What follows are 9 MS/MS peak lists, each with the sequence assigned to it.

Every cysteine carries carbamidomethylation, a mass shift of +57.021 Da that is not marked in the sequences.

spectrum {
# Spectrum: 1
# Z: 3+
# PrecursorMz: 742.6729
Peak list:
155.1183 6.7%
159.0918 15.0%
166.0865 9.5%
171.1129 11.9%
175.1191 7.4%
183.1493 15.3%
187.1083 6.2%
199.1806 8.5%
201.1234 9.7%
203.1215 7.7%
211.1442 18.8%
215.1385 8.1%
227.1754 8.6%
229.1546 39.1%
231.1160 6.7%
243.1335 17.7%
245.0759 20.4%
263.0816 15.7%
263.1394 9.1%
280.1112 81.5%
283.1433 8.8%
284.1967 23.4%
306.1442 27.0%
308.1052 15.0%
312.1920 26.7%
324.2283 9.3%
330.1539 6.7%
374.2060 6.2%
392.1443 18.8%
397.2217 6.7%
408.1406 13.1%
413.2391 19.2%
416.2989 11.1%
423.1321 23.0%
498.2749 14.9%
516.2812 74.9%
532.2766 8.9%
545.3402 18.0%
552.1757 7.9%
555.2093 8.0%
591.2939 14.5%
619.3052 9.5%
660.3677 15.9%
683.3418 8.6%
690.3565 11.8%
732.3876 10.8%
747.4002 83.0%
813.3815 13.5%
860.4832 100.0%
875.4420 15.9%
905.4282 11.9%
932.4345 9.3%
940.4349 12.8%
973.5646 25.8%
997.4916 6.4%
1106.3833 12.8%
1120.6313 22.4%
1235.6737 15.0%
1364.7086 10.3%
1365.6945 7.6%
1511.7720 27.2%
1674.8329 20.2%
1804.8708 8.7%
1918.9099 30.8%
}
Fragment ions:
mz,ion
199.1806,internal-II-CO
201.1234,internal-IS
215.1385,internal-EL-CO
227.1754,internal-II
243.1335,internal-EL
245.0759,internal-DE
280.1112,a2
308.1052,b2
374.2060,y6++
392.1443,internal-FDE
408.1406,internal-DEY
416.2989,y3
423.1321,b3
545.3402,y4
552.1757,b4
555.2093,internal-FDEY
660.3677,y5
747.4002,y6
860.4832,y7
973.5646,y8
1106.3833,b8
1120.6313,y9
1235.6737,y10
1364.7086,y11
1511.7720,y12
1674.8329,y13
1918.9099,y15
Leading candidate: CFDEYFEDFIISDELRK (prob. 0.99)
Chemical formula: C101H144N22O33S | Share of listed intensity explained: 54% | Source protein: Cilia- and flagella-associated protein 300 (NEMVEDRAFT_v1g237431, A7SQG7) | Precursor neutral mass: 2224.997 Da | Residues whose order the peaks leave open: C1-F2, L15-K17

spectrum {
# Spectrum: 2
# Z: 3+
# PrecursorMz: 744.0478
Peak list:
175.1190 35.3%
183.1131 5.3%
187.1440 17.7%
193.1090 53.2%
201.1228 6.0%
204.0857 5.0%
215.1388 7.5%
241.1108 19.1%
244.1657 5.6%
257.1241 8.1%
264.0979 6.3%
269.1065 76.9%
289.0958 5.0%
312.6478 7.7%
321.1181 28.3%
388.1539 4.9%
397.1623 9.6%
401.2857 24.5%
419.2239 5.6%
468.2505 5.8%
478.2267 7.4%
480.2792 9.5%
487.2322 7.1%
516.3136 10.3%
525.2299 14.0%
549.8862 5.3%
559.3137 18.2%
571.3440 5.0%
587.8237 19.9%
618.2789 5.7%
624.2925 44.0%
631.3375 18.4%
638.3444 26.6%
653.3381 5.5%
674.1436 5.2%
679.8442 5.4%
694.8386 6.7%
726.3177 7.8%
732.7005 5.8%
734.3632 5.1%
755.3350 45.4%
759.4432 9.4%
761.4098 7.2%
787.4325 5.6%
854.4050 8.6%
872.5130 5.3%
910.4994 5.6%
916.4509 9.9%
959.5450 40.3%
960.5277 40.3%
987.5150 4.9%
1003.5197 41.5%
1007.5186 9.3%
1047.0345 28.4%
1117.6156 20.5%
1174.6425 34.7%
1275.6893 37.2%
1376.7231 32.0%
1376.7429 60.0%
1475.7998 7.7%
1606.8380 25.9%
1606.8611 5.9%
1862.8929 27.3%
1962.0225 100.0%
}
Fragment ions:
mz,ion
175.1190,y1
183.1131,internal-VT-H2O
201.1228,internal-VT
241.1108,a2
257.1241,internal-GAQ
269.1065,b2
312.6478,b6++
397.1623,b4
401.2857,y3
478.2267,b9++
480.2792,y8++
516.3136,y4
525.2299,b5
559.3137,y10++
587.8237,y11++
624.2925,b6
631.3375,y5
638.3444,y12++
755.3350,b7
759.4432,y6
854.4050,b8
872.5130,y7
959.5450,y8
1047.0345,y20++
1117.6156,y10
1174.6425,y11
1275.6893,y12
1376.7429,y13
1475.7998,y14
1606.8380,y15
1962.0225,y19
Leading candidate: HMGAQVMVTTGGTSLKDDILR (prob. 0.99)
Chemical formula: C93H160N28O31S2 | Share of listed intensity explained: 66% | Source protein: RNA helicase (NEMVEDRAFT_v1g167719, A7S8H2) | Precursor neutral mass: 2229.122 Da | Residues whose order the peaks leave open: G3-A4, G12-T13

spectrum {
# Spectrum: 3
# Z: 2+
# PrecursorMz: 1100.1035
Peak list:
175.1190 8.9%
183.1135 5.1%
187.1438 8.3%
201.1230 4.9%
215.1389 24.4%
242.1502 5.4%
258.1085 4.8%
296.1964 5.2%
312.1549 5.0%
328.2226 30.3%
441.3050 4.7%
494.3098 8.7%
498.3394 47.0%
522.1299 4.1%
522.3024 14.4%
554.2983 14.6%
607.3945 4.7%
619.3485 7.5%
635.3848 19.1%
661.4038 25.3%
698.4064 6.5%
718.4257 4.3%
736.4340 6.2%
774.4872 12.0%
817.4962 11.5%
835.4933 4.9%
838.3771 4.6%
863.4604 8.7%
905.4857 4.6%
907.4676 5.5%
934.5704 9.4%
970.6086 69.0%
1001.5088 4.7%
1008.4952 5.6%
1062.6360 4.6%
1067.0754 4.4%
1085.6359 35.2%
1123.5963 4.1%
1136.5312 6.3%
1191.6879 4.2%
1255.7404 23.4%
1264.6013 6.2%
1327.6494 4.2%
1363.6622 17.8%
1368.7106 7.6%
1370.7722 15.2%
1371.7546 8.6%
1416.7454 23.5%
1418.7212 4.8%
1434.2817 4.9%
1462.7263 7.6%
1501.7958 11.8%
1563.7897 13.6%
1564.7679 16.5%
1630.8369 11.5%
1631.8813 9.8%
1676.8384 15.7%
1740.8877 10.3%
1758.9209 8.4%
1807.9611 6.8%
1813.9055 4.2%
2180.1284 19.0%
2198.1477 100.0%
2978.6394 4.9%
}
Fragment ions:
mz,ion
175.1190,y1
187.1438,a2
215.1389,b2
242.1502,internal-IQ
258.1085,internal-QE
312.1549,internal-DPV
328.2226,b3
441.3050,b4
498.3394,y4
661.4038,y5
698.4064,b6
774.4872,y6
970.6086,y8
1085.6359,y9
1255.7404,y11
1370.7722,y12
1501.7958,y13
1630.8369,y14
1740.8877,y15-H2O
1758.9209,y15
Leading candidate: TLLIQEMDGIDPVLYPILR (prob. 0.99)
Chemical formula: C101H167N23O29S | Share of listed intensity explained: 45% | Source protein: Cytoplasmic dynein 2 heavy chain 1 (NEMVEDRAFT_v1g244113, A7SBE7) | Precursor neutral mass: 2198.192 Da | Residues whose order the peaks leave open: T1-L2, G9-I10, P12-V13, P16-L18

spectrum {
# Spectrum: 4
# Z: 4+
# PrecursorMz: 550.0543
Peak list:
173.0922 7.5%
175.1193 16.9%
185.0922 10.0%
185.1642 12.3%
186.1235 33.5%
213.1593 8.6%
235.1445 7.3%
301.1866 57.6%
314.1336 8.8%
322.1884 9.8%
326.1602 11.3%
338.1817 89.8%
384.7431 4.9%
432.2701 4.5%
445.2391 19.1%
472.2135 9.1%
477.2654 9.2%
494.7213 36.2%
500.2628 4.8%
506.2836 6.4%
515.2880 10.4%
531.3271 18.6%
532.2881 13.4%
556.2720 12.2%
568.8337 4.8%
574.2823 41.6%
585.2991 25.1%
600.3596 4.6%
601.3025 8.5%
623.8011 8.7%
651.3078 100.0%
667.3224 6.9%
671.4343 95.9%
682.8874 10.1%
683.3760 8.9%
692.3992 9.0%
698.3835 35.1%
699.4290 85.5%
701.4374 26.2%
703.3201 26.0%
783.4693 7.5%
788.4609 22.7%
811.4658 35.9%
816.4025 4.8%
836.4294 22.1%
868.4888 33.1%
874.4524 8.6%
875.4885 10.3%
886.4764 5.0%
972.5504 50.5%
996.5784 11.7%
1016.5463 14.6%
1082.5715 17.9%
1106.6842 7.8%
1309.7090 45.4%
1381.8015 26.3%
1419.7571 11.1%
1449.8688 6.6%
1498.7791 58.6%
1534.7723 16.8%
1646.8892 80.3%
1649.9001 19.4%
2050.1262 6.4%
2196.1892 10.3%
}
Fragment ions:
mz,ion
186.1235,y2-H2O
301.1866,y3
432.2701,b3
445.2391,y5
500.2628,y14+++
556.2720,y6-H2O
574.2823,y6
600.3596,b5
671.4343,a6
682.8874,b12-NH3++
683.3760,internal-PTKVEQ
699.4290,b6
703.3201,y7
816.4025,y8
1106.6842,b10-H2O
1381.8015,b12
1498.7791,y14
2050.1262,y19
Leading candidate: FKRPAVPTKVEQLEEGSPGK (prob. 0.90)
Chemical formula: C98H161N27O30 | Share of listed intensity explained: 35% | Source protein: thioredoxin-disulfide reductase (NADPH) (NEMVEDRAFT_v1g188544, A7SDH7) | Precursor neutral mass: 2196.188 Da | Residues whose order the peaks leave open: K2-R3, P4-A5, P7-Q12, G16-S17, P18-K20

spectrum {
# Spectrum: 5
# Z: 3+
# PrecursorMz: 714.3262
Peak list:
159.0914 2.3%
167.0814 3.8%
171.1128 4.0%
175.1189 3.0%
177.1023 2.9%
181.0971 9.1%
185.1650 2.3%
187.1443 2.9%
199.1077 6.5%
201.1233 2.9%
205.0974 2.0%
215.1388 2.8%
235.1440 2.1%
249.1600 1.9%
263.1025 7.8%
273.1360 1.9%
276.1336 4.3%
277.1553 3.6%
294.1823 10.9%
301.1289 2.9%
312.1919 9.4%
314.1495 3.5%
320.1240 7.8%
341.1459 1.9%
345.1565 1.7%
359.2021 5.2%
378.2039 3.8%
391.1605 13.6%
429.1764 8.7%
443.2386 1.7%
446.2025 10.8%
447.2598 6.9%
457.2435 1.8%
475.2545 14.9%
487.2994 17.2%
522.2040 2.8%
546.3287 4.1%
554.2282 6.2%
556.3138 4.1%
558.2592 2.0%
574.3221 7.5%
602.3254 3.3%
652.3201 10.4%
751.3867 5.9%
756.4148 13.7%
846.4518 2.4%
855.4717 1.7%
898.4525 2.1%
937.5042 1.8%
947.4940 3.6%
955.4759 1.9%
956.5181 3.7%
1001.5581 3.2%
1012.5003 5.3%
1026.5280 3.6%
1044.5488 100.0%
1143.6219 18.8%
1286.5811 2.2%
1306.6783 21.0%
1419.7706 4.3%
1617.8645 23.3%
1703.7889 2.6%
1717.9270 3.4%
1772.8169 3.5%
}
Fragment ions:
mz,ion
159.0914,immonium W
175.1189,y1
273.1360,a2
301.1289,b2
652.3201,y4
751.3867,y5
898.4525,y6
955.4759,y7
1012.5003,y8
1286.5811,y10
Leading candidate: NWTPNELNCGGFVYQWR (prob. 0.90)
Chemical formula: C97H133N27O27S | Share of listed intensity explained: 8% | Source protein: Chitin-binding type-4 domain-containing protein (NEMVEDRAFT_v1g129650, A7SSA3) | Precursor neutral mass: 2139.957 Da | Residues whose order the peaks leave open: N1-W2, T3-L7, N8-C9, Y14-W16

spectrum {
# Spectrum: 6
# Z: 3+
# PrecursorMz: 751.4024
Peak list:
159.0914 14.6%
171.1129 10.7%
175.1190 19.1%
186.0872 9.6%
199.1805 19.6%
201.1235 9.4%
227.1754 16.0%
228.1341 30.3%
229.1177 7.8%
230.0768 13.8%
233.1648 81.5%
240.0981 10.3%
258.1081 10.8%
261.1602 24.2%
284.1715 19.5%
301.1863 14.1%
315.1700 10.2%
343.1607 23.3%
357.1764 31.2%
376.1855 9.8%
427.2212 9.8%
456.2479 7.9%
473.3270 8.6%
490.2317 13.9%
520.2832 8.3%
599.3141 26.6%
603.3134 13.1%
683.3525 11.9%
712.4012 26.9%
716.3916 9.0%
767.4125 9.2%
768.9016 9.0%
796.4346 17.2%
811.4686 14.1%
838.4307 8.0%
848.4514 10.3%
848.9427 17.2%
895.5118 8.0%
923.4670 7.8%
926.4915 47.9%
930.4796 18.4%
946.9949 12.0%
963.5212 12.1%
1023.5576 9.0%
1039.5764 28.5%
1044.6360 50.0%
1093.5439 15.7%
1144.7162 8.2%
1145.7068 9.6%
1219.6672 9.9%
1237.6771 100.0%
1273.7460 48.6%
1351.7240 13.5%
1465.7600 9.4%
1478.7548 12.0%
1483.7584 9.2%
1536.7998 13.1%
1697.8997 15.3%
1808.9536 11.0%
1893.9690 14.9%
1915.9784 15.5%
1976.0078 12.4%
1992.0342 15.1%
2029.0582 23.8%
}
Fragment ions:
mz,ion
171.1129,internal-GL
186.0872,internal-AN
199.1805,internal-LI-CO
201.1235,internal-LS
227.1754,internal-LI
228.1341,internal-GGL
229.1177,internal-LD
230.0768,internal-DGG
233.1648,a2
261.1602,b2
284.1715,y2
343.1607,internal-LDGG
376.1855,b3
427.2212,internal-PTLD
490.2317,b5
599.3141,y5
603.3134,b6
712.4012,y6
716.3916,b7
768.9016,y14++
811.4686,y7
926.4915,y8
1039.5764,y9
1219.6672,y11-H2O
1237.6771,y11
1351.7240,y12
1465.7600,y13
1536.7998,y14
1992.0342,y19
Leading candidate: FLDGGLIANNPTLDVLSEVHK (prob. 0.99)
Chemical formula: C101H162N26O32 | Share of listed intensity explained: 55% | Source protein: phospholipase A2 (NEMVEDRAFT_v1g94443, A7RV24) | Precursor neutral mass: 2251.185 Da | Residues whose order the peaks leave open: F1-L2, P11-T12, S17-V19, H20-K21

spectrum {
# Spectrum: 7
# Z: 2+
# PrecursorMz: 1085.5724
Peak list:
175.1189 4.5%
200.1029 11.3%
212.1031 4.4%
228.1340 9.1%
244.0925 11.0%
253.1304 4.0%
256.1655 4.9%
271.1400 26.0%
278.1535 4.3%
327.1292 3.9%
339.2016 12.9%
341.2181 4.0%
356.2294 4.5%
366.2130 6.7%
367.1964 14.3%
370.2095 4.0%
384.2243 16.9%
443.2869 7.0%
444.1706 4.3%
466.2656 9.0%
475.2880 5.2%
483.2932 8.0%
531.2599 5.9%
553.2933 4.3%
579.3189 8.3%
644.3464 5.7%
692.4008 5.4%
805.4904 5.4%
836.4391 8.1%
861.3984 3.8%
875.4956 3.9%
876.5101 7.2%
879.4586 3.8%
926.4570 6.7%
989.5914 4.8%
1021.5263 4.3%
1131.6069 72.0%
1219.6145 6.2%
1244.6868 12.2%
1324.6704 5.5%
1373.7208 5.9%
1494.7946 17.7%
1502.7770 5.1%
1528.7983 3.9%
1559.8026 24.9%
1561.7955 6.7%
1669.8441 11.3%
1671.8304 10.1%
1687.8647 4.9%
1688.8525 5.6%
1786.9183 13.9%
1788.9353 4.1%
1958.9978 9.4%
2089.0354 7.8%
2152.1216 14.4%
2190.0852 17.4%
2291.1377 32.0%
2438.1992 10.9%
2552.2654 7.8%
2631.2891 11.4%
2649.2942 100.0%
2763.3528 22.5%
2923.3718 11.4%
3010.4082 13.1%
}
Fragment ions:
mz,ion
200.1029,b2
253.1304,b3-H2O
256.1655,internal-AAI
271.1400,b3
278.1535,y2
327.1292,internal-PND
341.2181,internal-IVQ
356.2294,a4
366.2130,b4-H2O
367.1964,b4-NH3
384.2243,b4
444.1706,internal-QGEE
466.2656,b5-NH3
483.2932,b5
579.3189,y5
692.4008,y6
805.4904,y7
926.4570,b9
1131.6069,y10
1244.6868,y11
1373.7208,y12
1502.7770,y13
1559.8026,y14
1669.8441,y15-H2O
1687.8647,y15
1786.9183,y16
Leading candidate: QAAIVQGEEIPNDILSTIMK (prob. 0.99)
Chemical formula: C94H160N24O32S | Share of listed intensity explained: 41% | Source protein: Cholesterol 24-hydroxylase (NEMVEDRAFT_v1g180149, A7RNE6) | Precursor neutral mass: 2169.130 Da | Residues whose order the peaks leave open: Q1-A2, P11-D13, S16-I18, M19-K20

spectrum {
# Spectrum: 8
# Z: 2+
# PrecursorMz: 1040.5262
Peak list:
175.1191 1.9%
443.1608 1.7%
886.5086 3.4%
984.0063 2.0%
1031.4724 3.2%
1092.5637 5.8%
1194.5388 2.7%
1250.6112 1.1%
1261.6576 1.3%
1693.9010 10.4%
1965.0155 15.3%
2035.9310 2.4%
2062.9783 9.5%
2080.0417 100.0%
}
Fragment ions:
mz,ion
175.1191,y1
886.5086,y8
1194.5388,b10
1261.6576,y11
1693.9010,y14
1965.0155,y17
2080.0417,prec
Leading candidate: DGVDYIRPYDVANLKGER (prob. 0.90)
Chemical formula: C91H142N26O30 | Share of listed intensity explained: 84% | Source protein: Proteasome subunit beta (NEMVEDRAFT_v1g127396, A7SQB6) | Precursor neutral mass: 2079.038 Da | Residues whose order the peaks leave open: G2-D4, Y5-R7, P8-D10, V11-E17

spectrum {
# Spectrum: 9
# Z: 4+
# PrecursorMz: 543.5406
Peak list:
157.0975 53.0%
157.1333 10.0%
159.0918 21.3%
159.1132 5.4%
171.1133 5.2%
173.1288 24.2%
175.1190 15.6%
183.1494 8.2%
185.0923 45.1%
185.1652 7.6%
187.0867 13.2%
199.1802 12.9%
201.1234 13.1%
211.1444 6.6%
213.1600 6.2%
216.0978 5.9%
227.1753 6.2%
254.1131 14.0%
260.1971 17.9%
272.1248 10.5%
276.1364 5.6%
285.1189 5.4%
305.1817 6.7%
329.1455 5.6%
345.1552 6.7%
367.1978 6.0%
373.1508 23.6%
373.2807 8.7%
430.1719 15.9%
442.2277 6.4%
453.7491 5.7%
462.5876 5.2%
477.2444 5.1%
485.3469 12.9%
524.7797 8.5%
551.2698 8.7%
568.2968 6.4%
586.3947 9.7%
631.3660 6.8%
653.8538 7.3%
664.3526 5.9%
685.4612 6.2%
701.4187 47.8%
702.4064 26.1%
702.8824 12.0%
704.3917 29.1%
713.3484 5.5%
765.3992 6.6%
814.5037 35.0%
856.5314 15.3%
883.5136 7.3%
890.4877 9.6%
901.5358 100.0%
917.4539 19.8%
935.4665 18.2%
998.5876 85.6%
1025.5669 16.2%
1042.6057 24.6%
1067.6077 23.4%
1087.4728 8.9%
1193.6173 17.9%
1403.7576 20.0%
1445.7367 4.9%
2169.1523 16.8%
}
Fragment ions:
mz,ion
201.1234,y4-NH3++
276.1364,b4++
305.1817,y3
477.2444,b8++
524.7797,b9-H2O++
551.2698,b4
568.2968,b10-H2O++
664.3526,b5
704.3917,y7
765.3992,b6
890.4877,y9
935.4665,b8-H2O
Leading candidate: RHEQLTSTLSQSVTNALTGK (prob. 0.90)
Chemical formula: C90H155N29O33 | Share of listed intensity explained: 12% | Source protein: Enhancer of mRNA-decapping protein 4 C-terminal domain-containing protein (NEMVEDRAFT_v1g220599, A7T0T8) | Precursor neutral mass: 2170.133 Da | Residues whose order the peaks leave open: R1-Q4, S7-T8, L9-Q11, S12-V13, T14-L17, T18-K20

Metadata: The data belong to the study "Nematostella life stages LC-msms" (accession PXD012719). The biological source of the sample is Nematostella vectensis. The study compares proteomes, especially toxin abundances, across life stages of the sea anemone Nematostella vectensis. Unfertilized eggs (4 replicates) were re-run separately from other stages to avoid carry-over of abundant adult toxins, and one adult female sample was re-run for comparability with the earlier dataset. Protease used: trypsin. MS instrument: Q Exactive. The software merged each recognised isotope cluster into one peak at charge 1.